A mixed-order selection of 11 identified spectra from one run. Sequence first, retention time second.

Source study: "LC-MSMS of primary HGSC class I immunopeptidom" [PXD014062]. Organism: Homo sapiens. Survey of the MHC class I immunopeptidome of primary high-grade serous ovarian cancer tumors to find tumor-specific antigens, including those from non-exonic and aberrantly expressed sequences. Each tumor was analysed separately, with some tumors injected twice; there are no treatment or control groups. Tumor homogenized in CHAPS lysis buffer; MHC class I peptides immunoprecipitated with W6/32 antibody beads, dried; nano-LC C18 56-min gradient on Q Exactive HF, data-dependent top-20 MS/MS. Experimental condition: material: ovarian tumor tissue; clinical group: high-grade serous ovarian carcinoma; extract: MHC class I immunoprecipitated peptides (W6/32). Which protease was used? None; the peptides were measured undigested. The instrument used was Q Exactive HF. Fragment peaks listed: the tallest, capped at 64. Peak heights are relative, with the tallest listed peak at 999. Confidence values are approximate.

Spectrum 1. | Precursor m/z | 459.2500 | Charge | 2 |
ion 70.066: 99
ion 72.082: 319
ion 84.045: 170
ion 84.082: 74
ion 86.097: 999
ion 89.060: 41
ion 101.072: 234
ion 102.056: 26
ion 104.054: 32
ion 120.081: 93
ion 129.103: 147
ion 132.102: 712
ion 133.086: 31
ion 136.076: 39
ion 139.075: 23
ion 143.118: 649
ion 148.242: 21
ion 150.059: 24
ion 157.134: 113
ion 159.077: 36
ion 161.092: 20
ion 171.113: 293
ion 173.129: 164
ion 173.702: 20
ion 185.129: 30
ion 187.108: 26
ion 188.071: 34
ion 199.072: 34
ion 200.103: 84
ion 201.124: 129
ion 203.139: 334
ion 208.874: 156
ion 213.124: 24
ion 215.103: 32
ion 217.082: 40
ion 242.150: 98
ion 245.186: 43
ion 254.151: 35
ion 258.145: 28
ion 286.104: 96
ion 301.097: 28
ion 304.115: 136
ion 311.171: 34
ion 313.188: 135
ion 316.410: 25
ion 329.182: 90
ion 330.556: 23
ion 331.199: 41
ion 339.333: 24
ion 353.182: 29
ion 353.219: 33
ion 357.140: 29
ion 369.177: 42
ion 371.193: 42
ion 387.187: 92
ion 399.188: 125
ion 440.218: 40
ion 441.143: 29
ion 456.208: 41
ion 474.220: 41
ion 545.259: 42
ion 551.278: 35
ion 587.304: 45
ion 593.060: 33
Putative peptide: AVSESIQAL
Certainty: 0.99
Other possibilities: none found
Peak identities:
imm. L/I	86.097
y(1)	132.102
a(2)	143.118
y(2)	203.139
imm. V	72.082
b(2)	171.113
imm. Q	101.072
imm. E-H2O	84.045
int SI-CO	173.129
int SES	304.115
y(3)-H2O	313.188
int SI	201.124
int IQ	242.150
int SES-H2O	286.104
b(4)	387.187
int SIQ	329.182
int QA	200.103
b(6)	587.304
b(4)-H2O	369.177
b(5)-H2O	456.208
b(5)	474.220
y(3)	331.199
int SE	217.082
int SIQ-H2O	311.171
int SE-H2O	199.072
y(2)-H2O	185.129
b(3)	258.145
imm. E	102.056
int VS	187.108
Eluted at 63.9 min

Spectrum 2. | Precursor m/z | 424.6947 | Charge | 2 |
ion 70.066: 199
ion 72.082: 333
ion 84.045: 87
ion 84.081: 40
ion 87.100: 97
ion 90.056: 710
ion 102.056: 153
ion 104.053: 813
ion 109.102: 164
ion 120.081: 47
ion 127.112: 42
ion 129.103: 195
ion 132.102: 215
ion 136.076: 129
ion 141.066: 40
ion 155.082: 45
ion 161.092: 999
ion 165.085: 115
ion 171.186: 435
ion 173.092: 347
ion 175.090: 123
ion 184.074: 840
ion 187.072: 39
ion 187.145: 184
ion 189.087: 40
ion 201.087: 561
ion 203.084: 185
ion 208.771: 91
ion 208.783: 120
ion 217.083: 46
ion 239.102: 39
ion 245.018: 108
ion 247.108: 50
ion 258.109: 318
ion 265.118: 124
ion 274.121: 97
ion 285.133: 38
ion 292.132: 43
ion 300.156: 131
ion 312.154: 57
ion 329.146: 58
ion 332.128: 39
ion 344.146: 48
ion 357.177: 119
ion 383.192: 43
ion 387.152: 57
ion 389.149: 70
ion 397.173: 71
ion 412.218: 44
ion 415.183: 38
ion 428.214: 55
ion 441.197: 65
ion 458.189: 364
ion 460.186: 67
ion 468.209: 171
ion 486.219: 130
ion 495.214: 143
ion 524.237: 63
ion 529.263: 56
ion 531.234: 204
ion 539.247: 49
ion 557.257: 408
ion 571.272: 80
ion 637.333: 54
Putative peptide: AEVDAAMAA
Certainty: 0.99
Other possibilities: none found
Peak identities:
y(2)	161.092
imm. M	104.053
y(1)	90.056
b(2)	201.087
b(6)	557.257
a(2)	173.092
imm. V	72.082
int DAA	258.109
int AM	203.084
b(5)-H2O	468.209
imm. E	102.056
b(3)	300.156
b(5)	486.219
int AM-CO	175.090
int VDAA	357.177
y(3)-H2O	274.121
imm. E-H2O	84.045
b(4)-H2O	397.173
int DAAM	389.149
a(6)	529.263
b(6)-H2O	539.247
int EVD	344.146
y(3)	292.132
int DA	187.072
b(4)	415.183
Eluted at 40.9 min

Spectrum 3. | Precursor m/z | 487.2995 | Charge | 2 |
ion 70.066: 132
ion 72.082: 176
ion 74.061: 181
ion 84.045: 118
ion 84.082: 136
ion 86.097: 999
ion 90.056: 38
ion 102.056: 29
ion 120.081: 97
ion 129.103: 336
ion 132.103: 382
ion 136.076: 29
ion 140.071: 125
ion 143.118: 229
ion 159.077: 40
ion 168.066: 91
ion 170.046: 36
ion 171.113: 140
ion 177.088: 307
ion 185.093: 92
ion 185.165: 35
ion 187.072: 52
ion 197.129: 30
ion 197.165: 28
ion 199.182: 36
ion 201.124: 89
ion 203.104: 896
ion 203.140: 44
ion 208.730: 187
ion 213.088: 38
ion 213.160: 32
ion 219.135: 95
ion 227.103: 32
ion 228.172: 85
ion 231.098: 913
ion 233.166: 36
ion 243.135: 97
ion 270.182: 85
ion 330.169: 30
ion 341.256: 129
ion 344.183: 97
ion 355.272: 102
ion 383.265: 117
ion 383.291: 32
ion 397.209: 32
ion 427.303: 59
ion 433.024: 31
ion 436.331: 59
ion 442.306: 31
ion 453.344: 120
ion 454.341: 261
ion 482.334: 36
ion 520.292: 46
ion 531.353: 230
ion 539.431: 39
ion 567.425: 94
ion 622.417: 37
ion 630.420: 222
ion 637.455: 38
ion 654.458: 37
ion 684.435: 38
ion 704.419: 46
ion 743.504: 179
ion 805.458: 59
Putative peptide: TEIVKILSA
Certainty: 0.99
Other possibilities: none found
Peak identities:
imm. L/I	86.097
b(2)	231.098
a(2)	203.104
y(2)	177.088
int IVKI	454.341
y(5)	531.353
y(6)	630.420
a(1)	74.061
y(7)	743.504
imm. V	72.082
imm. K-NH3	84.082
int IVK	341.256
imm. E-H2O	84.045
int KIL	355.272
int EI	243.135
b(3)	344.183
int LS	201.124
int VK	228.172
y(2)-H2O	159.077
b(6)	684.435
b(2)-H2O	213.088
y(1)	90.056
int IV-CO	185.165
int IV	213.160
int KILS	442.306
imm. E	102.056
Eluted at 77.7 min

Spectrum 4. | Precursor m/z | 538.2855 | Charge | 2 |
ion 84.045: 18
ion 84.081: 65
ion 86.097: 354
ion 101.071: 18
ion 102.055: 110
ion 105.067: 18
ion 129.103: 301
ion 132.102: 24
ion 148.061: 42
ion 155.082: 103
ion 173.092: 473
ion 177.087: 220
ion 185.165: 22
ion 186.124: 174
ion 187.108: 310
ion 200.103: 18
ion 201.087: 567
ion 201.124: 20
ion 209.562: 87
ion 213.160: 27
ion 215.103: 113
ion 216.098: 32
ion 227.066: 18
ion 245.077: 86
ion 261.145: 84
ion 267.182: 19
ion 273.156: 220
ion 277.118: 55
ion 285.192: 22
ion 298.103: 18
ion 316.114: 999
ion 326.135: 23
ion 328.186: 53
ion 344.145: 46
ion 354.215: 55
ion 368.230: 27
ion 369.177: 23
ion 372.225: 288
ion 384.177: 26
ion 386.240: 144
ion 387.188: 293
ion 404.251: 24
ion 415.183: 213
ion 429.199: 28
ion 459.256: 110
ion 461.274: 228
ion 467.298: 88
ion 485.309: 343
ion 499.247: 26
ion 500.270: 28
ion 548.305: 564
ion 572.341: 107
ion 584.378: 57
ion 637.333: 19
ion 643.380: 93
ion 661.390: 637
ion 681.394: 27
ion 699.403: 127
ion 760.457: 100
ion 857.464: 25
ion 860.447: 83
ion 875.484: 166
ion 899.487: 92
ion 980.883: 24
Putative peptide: AEDVLSGKVSA
Certainty: 0.99
Other possibilities: none found
Peak identities:
b(3)	316.114
y(7)	661.390
b(2)	201.087
y(6)	548.305
a(2)	173.092
imm. L/I	86.097
int VS	187.108
a(4)	387.188
int SGKV	372.225
y(5)	461.274
int SGK	273.156
y(2)	177.087
b(4)	415.183
int GK	186.124
y(9)	875.484
y(4)-H2O	386.240
int DV	215.103
imm. E	102.055
y(8)	760.457
y(7)-H2O	643.380
b(9)	899.487
int ED	245.077
imm. K-NH3	84.081
int DVL	328.186
int EDV	344.145
int VL	213.160
y(4)	404.251
int EDV-H2O	326.135
int GKV	285.192
int VL-CO	185.165
int LS	201.124
b(3)-H2O	298.103
int ED-H2O	227.066
imm. E-H2O	84.045
Eluted at 50.2 min

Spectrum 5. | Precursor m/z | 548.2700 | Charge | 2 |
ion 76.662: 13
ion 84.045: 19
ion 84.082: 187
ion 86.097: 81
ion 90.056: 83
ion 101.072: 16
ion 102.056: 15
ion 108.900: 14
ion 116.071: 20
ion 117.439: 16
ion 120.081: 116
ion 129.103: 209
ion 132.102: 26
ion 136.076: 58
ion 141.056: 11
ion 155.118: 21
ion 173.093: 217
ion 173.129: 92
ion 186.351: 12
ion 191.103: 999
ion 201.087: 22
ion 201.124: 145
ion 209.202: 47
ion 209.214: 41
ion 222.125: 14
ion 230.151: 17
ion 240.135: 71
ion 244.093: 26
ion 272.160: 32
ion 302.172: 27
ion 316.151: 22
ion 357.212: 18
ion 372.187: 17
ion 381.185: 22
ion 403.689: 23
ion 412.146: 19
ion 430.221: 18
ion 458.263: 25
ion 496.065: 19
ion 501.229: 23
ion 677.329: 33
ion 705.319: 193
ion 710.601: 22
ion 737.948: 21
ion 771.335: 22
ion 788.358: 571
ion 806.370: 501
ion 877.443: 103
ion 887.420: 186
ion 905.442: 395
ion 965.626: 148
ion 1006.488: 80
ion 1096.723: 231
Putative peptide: KENEGFTVTA
Certainty: 0.99
Other possibilities: none found
Peak identities:
y(2)	191.103
b(7)-H2O	788.358
b(7)	806.370
b(8)	905.442
y(2)-H2O	173.093
b(6)	705.319
imm. K-NH3	84.082
b(8)-H2O	887.420
int TV	201.124
imm. F	120.081
a(8)	877.443
int TV-CO	173.129
y(1)	90.056
b(9)	1006.488
b(2)-H2O	240.135
a(6)	677.329
y(3)-H2O	272.160
int TVT	302.172
int EN	244.093
b(4)	501.229
b(7)^2+	403.689
imm. E-H2O	84.045
b(3)	372.187
a(2)	230.151
imm. E	102.056
Eluted at 48.9 min

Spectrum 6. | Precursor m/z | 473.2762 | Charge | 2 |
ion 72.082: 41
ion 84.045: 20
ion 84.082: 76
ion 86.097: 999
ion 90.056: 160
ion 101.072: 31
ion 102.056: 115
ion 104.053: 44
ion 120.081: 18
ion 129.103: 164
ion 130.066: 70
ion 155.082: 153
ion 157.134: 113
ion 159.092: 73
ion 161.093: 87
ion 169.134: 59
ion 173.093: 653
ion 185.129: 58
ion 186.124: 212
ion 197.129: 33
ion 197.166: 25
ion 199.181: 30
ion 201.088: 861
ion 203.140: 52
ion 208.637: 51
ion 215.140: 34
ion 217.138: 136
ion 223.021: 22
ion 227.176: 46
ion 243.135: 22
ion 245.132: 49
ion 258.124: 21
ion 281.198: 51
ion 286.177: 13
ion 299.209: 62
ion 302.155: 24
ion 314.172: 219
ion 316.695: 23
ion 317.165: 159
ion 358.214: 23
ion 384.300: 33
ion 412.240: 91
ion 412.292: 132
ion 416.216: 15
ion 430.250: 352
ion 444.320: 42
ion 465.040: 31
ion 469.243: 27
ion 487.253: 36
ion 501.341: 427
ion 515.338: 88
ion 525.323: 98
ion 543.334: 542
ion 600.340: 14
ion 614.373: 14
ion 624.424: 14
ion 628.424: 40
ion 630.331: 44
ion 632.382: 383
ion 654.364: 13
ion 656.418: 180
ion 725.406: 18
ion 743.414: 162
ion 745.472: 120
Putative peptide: DIICGKLLA
Certainty: 0.98
Other possibilities: none found
Peak identities:
imm. L/I	86.097
y(5)	501.341
b(7)	743.414
y(1)	90.056
int GKLL	412.292
imm. K-NH3	84.082
int GKL	299.209
y(2)-H2O	185.129
y(2)	203.140
b(6)	630.331
y(4)	444.320
b(7)-H2O	725.406
Eluted at 77.2 min

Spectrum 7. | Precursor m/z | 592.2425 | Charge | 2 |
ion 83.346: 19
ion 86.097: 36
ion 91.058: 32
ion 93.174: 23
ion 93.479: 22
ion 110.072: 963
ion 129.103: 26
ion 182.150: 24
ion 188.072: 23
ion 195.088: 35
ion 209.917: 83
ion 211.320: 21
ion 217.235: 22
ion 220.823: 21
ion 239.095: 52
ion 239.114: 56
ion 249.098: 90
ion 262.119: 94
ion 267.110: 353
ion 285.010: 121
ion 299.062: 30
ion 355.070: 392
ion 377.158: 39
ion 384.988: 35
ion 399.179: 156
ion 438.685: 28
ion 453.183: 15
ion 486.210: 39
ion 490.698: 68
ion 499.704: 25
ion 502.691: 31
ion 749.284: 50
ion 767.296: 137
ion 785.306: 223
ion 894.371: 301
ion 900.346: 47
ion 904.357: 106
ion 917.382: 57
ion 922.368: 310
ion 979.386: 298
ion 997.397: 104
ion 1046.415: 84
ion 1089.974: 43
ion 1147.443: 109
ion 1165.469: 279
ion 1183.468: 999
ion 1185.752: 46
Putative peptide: HEQSESSHGW
Certainty: 0.99
Other possibilities: none found
Peak identities:
imm. H	110.072
b(2)	267.110
b(8)	922.368
a(8)	894.371
b(9)	979.386
b(7)	785.306
y(3)	399.179
b(7)-H2O	767.296
b(8)-H2O	904.357
y(2)	262.119
b(2)-H2O	249.098
y(9)	1046.415
y(8)	917.382
a(2)	239.114
y(8)-NH3	900.346
b(3)-H2O	377.158
y(4)	486.210
int HG	195.088
Eluted at 25.8 min

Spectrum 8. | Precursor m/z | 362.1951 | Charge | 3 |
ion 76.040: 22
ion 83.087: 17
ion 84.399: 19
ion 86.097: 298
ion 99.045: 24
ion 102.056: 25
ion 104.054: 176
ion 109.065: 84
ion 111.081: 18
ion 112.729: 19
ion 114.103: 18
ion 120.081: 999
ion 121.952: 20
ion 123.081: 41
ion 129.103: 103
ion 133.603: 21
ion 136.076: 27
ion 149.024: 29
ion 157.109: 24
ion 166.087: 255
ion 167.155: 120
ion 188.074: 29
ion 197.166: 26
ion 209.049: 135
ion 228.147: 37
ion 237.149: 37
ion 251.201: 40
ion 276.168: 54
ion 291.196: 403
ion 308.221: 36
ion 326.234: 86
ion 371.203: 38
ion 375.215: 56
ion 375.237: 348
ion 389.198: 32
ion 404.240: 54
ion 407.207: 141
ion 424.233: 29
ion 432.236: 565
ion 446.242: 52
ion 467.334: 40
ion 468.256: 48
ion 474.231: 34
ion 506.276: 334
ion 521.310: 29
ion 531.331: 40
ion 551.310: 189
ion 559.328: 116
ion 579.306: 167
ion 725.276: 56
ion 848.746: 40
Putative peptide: RAFGFMTRV
Certainty: 0.99
Other possibilities: none found
Peak identities:
imm. F	120.081
b(4)	432.236
y(3)	375.237
y(4)	506.276
a(5)	551.310
imm. M	104.054
b(5)	579.306
b(3)	375.215
a(4)	404.240
b(2)	228.147
int MTR	389.198
Eluted at 74.7 min

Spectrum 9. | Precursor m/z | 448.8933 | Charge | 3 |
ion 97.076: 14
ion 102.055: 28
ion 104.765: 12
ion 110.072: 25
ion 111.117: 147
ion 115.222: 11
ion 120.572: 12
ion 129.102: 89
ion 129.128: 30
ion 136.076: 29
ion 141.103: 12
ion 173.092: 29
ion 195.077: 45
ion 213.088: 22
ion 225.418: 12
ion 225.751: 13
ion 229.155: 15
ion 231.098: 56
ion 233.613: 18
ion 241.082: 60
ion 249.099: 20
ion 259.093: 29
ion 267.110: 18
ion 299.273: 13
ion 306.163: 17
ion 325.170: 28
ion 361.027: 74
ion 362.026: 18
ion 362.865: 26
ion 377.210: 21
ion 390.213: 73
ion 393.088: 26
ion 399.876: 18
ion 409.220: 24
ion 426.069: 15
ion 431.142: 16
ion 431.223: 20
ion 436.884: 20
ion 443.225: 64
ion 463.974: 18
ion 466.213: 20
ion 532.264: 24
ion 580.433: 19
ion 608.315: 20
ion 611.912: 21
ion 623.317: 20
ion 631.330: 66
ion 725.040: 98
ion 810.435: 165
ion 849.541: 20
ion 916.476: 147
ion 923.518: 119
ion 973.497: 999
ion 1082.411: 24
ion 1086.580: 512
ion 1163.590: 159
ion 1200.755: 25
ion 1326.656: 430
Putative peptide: EELGHRDVARY
Certainty: 0.99
Other possibilities: none found
Peak identities:
y(8)	973.497
y(9)	1086.580
b(10)	1163.590
y(7)	916.476
y(6)^2+	390.213
b(2)-H2O	241.082
a(2)	231.098
imm. Y	136.076
b(2)	259.093
y(8)^3+	325.170
a(1)	102.055
y(9)^3+	362.865
imm. H	110.072
y(3)	409.220
int GHRD	466.213
y(5)	623.317
y(10)^2+	608.315
Eluted at 29.9 min

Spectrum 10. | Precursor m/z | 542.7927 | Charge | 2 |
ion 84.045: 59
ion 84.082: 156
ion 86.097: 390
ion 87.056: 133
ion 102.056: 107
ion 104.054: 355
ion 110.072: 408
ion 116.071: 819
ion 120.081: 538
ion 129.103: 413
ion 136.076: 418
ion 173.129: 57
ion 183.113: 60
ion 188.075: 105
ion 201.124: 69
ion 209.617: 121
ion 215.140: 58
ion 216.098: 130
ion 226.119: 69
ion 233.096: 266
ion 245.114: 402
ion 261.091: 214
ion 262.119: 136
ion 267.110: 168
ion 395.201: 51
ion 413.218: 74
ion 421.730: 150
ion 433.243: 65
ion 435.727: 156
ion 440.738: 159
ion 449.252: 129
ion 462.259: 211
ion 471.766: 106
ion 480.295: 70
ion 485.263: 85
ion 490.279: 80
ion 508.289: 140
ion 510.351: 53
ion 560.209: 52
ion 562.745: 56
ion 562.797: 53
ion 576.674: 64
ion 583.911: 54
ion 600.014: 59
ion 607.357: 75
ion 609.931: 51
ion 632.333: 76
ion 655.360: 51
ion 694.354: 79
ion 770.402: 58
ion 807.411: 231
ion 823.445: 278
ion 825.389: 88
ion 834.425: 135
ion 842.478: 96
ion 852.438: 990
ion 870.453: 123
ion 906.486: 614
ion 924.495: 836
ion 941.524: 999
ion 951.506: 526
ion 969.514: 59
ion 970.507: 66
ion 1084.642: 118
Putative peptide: HEKIFNTVP
Certainty: 0.99
Other possibilities: none found
Peak identities:
a(8)	941.524
b(7)-H2O	852.438
y(1)	116.071
imm. F	120.081
b(8)-H2O	951.506
imm. H	110.072
imm. L/I	86.097
b(2)	267.110
imm. K-NH3	84.082
b(7)^2+	435.727
b(4)	508.289
imm. N	87.056
b(7)	870.453
imm. E	102.056
b(8)^2+	485.263
b(4)-H2O	490.279
a(4)	480.295
imm. E-H2O	84.045
b(8)	969.514
y(2)	215.140
b(3)	395.201
b(5)	655.360
Eluted at 55.2 min

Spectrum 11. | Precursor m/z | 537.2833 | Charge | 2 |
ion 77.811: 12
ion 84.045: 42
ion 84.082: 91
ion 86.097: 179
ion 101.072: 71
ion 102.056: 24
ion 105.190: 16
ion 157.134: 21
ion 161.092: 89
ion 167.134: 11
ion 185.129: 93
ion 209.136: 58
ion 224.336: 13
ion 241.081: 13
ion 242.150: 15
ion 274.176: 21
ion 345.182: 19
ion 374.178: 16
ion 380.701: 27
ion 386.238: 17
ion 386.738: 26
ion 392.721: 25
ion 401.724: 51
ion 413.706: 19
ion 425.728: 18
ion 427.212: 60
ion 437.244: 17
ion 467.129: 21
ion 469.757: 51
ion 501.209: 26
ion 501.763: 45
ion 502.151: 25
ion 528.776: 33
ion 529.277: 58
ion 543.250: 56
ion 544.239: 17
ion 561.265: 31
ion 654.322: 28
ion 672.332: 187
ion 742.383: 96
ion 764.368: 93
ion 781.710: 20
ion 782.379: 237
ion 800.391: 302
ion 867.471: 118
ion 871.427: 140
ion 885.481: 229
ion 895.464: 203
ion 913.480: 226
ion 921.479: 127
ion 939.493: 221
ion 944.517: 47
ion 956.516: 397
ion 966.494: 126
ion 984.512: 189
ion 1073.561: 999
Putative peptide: EEREKQLAA
Certainty: 0.99
Other possibilities: none found
Peak identities:
precursor	1073.561
a(8)	956.516
b(6)	800.391
b(6)-H2O	782.379
a(7)	885.481
b(7)	913.480
b(7)-H2O	895.464
b(8)	984.512
b(5)	672.332
imm. L/I	86.097
b(8)-H2O	966.494
imm. K-NH3	84.082
y(2)	161.092
imm. Q	101.072
y(8)	944.517
imm. E-H2O	84.045
precursor-NH3^2+	528.776
b(5)-H2O	654.322
a(1)	102.056
y(3)	274.176
b(4)	544.239
b(2)-H2O	241.081
Eluted at 18.1 min